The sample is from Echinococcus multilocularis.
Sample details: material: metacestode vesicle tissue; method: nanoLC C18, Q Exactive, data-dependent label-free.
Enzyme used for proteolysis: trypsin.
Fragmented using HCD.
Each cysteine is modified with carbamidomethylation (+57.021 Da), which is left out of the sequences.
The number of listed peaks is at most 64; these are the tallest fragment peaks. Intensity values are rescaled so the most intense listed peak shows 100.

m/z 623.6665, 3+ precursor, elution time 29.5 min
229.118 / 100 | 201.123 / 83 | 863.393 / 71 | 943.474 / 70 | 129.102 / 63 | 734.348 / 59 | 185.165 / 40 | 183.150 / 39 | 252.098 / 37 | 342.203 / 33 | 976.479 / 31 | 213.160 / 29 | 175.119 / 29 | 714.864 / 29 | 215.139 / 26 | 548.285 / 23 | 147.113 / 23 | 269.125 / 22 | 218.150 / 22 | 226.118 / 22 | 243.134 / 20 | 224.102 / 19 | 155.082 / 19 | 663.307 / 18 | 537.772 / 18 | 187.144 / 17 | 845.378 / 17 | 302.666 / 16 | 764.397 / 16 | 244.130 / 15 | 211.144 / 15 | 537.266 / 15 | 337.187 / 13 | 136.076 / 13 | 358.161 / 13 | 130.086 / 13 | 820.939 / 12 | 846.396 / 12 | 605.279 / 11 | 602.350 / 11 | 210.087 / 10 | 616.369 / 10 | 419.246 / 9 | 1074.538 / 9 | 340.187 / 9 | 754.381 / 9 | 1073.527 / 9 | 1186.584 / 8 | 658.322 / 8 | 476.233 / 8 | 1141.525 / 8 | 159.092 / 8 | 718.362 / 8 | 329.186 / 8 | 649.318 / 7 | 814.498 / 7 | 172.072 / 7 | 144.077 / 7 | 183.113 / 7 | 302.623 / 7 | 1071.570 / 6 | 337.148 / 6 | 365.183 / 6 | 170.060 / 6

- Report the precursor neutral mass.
  1867.978 Da [(m/z − 1.00728) × 3].

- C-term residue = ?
  That is lysine (K).

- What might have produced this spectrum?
  VELVLEDKPQIEEEAK
Confidence: 0.99

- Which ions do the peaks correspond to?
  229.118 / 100 [b2] | 201.123 / 83 [a2] | 863.393 / 71 [n/a] | 943.474 / 70 [y8] | 129.102 / 63 [y1-H2O] | 734.348 / 59 [n/a] | 185.165 / 40 [n/a] | 183.150 / 39 [n/a] | 252.098 / 37 [n/a] | 342.203 / 33 [b3] | 976.479 / 31 [n/a] | 213.160 / 29 [n/a] | 175.119 / 29 [n/a] | 714.864 / 29 [y12++] | 215.139 / 26 [n/a] | 548.285 / 23 [n/a] | 147.113 / 23 [y1] | 269.125 / 22 [n/a] | 218.150 / 22 [y2] | 226.118 / 22 [n/a] | 243.134 / 20 [n/a] | 224.102 / 19 [n/a] | 155.082 / 19 [n/a] | 663.307 / 18 [n/a] | 537.772 / 18 [n/a] | 187.144 / 17 [n/a] | 845.378 / 17 [n/a] | 302.666 / 16 [n/a] | 764.397 / 16 [y13++] | 244.130 / 15 [n/a] | 211.144 / 15 [n/a] | 537.266 / 15 [n/a] | 337.187 / 13 [n/a] | 136.076 / 13 [n/a] | 358.161 / 13 [int LED] | 130.086 / 13 [y1-NH3] | 820.939 / 12 [y14++] | 846.396 / 12 [n/a] | 605.279 / 11 [y5] | 602.350 / 11 [n/a] | 210.087 / 10 [n/a] | 616.369 / 10 [n/a] | 419.246 / 9 [n/a] | 1074.538 / 9 [n/a] | 340.187 / 9 [n/a] | 754.381 / 9 [n/a] | 1073.527 / 9 [n/a] | 1186.584 / 8 [y10] | 658.322 / 8 [y11++] | 476.233 / 8 [y4] | 1141.525 / 8 [n/a] | 159.092 / 8 [n/a] | 718.362 / 8 [y6] | 329.186 / 8 [y3-H2O] | 649.318 / 7 [y11-H2O++] | 814.498 / 7 [n/a] | 172.072 / 7 [n/a] | 144.077 / 7 [n/a] | 183.113 / 7 [n/a] | 302.623 / 7 [n/a] | 1071.570 / 6 [y9] | 337.148 / 6 [n/a] | 365.183 / 6 [n/a] | 170.060 / 6 [n/a]
Probable second peptide in the scan: NGPLEADELMR/2 at m/z 622.80, with 172.072 b2, 175.119 y1, 269.125 b3, 419.246 y3, 548.285 y4, 734.348 y6, 863.393 y7, 976.479 y8, 1073.527 y9